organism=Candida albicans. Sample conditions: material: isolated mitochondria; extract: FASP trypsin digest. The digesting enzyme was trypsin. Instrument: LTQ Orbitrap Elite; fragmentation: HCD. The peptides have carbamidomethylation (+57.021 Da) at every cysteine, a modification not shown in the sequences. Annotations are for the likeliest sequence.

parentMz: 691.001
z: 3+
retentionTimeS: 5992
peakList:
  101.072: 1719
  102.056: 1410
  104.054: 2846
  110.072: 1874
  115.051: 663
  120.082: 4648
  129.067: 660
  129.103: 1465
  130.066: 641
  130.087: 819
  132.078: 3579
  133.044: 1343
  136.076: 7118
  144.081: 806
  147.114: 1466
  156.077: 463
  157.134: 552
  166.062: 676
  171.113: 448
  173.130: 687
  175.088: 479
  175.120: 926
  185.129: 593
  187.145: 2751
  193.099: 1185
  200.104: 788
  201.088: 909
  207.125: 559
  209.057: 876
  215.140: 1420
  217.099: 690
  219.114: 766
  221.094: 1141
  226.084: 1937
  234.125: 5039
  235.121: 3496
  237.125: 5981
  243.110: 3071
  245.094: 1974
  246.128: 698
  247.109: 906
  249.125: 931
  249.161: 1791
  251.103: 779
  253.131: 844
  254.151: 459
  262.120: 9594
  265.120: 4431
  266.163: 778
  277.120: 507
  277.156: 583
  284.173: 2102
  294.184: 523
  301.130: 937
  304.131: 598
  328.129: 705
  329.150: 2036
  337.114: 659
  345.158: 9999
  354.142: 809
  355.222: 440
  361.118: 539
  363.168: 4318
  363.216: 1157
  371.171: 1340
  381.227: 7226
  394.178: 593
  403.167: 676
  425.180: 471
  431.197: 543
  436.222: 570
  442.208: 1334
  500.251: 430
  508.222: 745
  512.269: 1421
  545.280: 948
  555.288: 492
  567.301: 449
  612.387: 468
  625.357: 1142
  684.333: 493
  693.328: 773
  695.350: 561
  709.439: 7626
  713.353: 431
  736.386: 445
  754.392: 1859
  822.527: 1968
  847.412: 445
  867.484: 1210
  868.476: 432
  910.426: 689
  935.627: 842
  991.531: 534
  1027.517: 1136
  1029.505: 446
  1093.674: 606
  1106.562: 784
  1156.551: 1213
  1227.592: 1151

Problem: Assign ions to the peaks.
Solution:
147.114	y1 +K
284.173	y2 +H
381.227	y3 +P
512.269	y4 +M
625.357	y5 +L
754.392	y6 +E
867.484	y7 +I
1027.517	y8 +C
1156.551	y9 +E
1227.592	y10 +A
243.110	b2 +NQ
371.171	b3 +Q
442.208	b4 +A
555.288	b5 +L
713.353	b7 +GT
129.103	y1-H2O
130.087	y1-NH3
266.163	y2-H2O
363.216	y3-H2O
736.386	y6-H2O
226.084	b2-NH3
354.142	b3-NH3
425.180	b4-NH3
695.350	b7-H2O
361.118	internal AEC
403.167	internal ECI
101.072	imm(Q)
102.056	imm(E)
104.054	imm(M)
110.072	imm(H)
133.044	imm(C(cam))

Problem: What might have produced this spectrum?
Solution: NQQALGTMAECIELMPHK
Confidence: 99%

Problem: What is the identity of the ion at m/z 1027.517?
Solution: The peak at m/z 1027.517 is assigned to y8, which represents the last 8 residues (CIELMPHK), charge 1+.